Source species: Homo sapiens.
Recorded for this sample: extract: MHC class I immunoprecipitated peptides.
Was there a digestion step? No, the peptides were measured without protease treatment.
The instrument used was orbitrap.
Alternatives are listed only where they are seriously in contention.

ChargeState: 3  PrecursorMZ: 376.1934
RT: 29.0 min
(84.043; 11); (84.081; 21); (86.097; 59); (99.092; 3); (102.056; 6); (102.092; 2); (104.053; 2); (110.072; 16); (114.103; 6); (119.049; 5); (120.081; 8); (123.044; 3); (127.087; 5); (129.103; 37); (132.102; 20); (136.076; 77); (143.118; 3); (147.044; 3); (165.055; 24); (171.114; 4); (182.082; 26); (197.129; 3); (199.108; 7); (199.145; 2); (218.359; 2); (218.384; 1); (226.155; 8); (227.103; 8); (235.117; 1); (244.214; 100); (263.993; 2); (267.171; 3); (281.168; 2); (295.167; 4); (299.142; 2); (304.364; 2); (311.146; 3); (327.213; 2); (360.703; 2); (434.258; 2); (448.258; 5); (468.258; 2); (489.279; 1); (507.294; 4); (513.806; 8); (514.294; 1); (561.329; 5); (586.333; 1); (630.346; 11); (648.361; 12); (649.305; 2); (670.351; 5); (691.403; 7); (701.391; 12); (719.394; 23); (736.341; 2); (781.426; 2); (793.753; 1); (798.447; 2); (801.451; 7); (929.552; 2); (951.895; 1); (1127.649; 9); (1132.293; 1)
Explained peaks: 182.082 y1 +Y, 171.114 b2 +AV, 327.213 b3 +R, 561.329 b5 +PH, 281.168 b5²⁺, 648.361 b6 +S, 719.394 b7 +A, 630.346 b6-H2O, 701.391 b7-H2O, 798.447 b8-H2O, 143.118 a2, 691.403 a7, 102.056 E immonium, 110.072 H immonium, 136.076 Y immonium
Candidate peptides:
* AVRPHSAPEY: 99%
Mods: none
Calculated monoisotopic mass: 1125.5567 Da
Precursor mass error: +1.5 ppm
Explained intensity: 33%
Cleavages seen: 6 of 9
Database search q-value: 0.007
Source protein: Zinc phosphodiesterase ELAC protein 2 (ELAC2, Q9BQ52)
Position in protein: 164-173
Protein's organism: Homo sapiens